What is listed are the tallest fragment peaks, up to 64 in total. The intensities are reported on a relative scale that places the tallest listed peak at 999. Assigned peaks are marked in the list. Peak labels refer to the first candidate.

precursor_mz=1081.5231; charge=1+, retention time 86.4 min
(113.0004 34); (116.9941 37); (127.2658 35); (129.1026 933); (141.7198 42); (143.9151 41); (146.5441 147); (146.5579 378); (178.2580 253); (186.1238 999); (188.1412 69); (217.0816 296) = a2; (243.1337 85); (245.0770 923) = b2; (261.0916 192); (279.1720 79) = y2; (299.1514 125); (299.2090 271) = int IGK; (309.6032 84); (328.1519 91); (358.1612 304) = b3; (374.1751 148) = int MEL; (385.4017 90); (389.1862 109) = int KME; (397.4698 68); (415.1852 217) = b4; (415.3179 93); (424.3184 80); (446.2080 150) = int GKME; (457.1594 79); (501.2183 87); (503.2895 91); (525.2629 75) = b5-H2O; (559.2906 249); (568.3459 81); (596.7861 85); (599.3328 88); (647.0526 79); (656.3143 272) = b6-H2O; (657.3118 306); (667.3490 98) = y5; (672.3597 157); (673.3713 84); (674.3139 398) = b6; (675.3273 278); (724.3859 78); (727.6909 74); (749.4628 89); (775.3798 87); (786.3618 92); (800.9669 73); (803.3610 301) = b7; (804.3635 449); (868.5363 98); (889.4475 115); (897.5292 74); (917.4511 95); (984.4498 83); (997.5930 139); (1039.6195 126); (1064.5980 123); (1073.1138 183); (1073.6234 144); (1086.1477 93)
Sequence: DEIGKMELF (very high)
Mods: none
Precursor mass error: -0.3 ppm
Explained intensity: 32%
From protein: Cancer-related nucleoside-triphosphatase (NTPCR, Q9BSD7)
Residues: 113-121
Species: Homo sapiens

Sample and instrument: The sample was sourced from Homo sapiens. The sample: clinical group: acute myeloid leukemia; extract: HLA-bound peptides (immunoprecipitation). Note that the peptides were measured with no protease digestion. Fragmentation | HCD.